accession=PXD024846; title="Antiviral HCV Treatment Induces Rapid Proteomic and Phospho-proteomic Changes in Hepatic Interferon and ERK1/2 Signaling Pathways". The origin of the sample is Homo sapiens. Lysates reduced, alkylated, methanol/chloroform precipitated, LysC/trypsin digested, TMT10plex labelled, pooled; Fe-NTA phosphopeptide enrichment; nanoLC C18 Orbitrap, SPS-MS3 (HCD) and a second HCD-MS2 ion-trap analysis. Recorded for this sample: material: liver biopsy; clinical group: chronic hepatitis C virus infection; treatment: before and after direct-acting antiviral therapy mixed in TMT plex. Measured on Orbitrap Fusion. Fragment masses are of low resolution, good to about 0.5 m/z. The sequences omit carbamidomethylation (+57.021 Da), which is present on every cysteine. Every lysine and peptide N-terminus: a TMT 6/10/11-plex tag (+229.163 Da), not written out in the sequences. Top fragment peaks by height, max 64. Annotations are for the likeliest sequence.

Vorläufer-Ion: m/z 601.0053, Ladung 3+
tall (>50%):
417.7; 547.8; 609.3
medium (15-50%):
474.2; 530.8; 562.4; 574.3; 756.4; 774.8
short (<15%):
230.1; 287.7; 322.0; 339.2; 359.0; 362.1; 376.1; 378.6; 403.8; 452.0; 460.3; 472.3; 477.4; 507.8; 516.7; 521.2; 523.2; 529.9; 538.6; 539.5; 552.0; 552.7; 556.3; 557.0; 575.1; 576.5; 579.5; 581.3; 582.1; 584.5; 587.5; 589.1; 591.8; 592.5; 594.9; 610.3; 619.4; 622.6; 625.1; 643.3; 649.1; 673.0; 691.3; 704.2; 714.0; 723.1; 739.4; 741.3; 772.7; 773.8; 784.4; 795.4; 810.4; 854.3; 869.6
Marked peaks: y8-H3PO4++ at 547.8, b3+ at 609.3, b5++ at 417.7, b6++ at 474.2, y3+ at 574.3, b7++ at 530.8, y5-H3PO4+ at 756.4, y6-H3PO4+ at 869.6, y1+ at 376.1, p-H2O+++ at 594.9, y2+ at 477.4, y3-H2O+ at 556.3, y2-NH3+ at 460.3, y4+ at 741.3, y4-H3PO4+ at 643.3, b2+ at 472.3, b3+ iso1 at 610.3, y5+ at 854.3, a3+ at 581.3, y5-H3PO4++ at 378.6, y10-H3PO4++ at 673.0, y3+ iso1 at 575.1
Sequence: ELHPQLLS[Phospho]PTK
ID confidence: secure
Next best: -
PTMs: phosphorylation on S8; Elemental formula: C73[13C]8H136N17[15N]2O24P; Calculated monoisotopic mass: 1799.9952 Da; Error: -0.6 ppm; Organism: Homo sapiens; Precursor neutral mass: 1799.994 Da; Stretches of unproven order: E1-L2, P4-Q5